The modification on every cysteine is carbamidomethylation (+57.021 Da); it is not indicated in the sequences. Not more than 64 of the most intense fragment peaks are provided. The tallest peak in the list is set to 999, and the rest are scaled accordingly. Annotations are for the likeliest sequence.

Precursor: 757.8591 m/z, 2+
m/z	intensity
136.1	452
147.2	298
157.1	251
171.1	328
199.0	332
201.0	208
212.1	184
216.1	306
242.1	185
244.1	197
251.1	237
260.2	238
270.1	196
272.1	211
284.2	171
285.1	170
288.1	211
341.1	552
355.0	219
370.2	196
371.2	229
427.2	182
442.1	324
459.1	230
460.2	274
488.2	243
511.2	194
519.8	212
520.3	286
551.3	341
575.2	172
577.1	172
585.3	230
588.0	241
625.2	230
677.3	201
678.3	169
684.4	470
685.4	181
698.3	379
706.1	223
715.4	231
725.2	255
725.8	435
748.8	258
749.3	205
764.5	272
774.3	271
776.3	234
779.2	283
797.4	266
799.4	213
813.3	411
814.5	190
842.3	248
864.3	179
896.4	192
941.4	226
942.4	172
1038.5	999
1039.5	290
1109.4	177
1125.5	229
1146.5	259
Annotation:
y1 147.2
y2 260.2
y4 551.3
y5 698.3
y6 813.3
y7 941.4
y8 1038.5
y8^2+ 519.8
y9 1125.5
b2 216.1
y2-H2O 242.1
y3-H2O 370.2
y3-NH3 371.2
b2-NH3 199.0
b5-H2O 459.1
b5-NH3 460.2
b10-H2O 1109.4
prec-H2O^2+ 748.8
Y immonium 136.1
y6 13C 814.5
y7 13C 942.4
y8 13C 1039.5
Proposed sequence: QSSSSPQDFYQLK 0.99
Calculated mass: 1513.7049 Da
Organism: Trichodesmium erythraeum

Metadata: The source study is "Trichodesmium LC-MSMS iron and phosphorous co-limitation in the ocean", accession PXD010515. The analysed material came from Trichodesmium erythraeum IMS101. Recorded for this sample: strain: IMS101. Cleaved with trypsin. MS used: Orbitrap Fusion. Fragments were measured at unit resolution, so match them within 0.5 m/z.